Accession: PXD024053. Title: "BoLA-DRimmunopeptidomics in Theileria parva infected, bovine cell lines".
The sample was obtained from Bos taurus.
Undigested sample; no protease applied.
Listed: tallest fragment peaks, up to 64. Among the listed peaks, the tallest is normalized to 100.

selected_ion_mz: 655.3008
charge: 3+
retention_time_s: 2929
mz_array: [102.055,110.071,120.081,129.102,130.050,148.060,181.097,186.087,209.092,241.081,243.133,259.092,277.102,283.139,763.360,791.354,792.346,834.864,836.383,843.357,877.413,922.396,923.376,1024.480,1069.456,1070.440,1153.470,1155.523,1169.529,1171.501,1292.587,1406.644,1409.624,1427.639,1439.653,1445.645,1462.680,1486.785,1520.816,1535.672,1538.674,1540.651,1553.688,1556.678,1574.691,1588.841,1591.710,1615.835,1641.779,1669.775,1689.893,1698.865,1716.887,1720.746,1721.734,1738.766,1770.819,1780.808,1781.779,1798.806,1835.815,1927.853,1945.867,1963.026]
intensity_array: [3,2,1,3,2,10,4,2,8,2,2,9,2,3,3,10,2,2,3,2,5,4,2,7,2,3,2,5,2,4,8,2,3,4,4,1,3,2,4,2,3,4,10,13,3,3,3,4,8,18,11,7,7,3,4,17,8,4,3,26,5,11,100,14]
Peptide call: QPGQNFHMFTKEELEE [99%]
Elemental formula: C86H126N22O29S | Monoisotopic mass: 1962.8782 Da | Share of listed intensity explained: 48% | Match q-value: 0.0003 | Species: Bos taurus | Observed mass: 1962.881 Da | Residues whose order the peaks leave open: T10-E13
Assignments: E immonium 102.055; H immonium 110.071; F immonium 120.081; y(1)-18 130.050; y(1) 148.060; internal-GQ 186.087; b(2)-17 209.092; internal-EL 243.133; y(2)-18 259.092; y(2) 277.102; b(3) 283.139; b(7)-18 791.354; b(7)-17 792.346; y(7) 877.413; b(8)-18 922.396; b(8)-17 923.376; y(8) 1024.480; b(9)-18 1069.456; b(9)-17 1070.440; y(9) 1155.523; b(10)-17 1171.501; y(10) 1292.587; b(12)-18 1427.639; y(11) 1439.653; y(12)-18 1535.672; y(12) 1553.688; b(13)-18 1556.678; b(13) 1574.691; b(14)-18 1669.775; y(14)-18 1720.746; y(14)-17 1721.734; y(14) 1738.766; b(15)-18 1798.806; y(15) 1835.815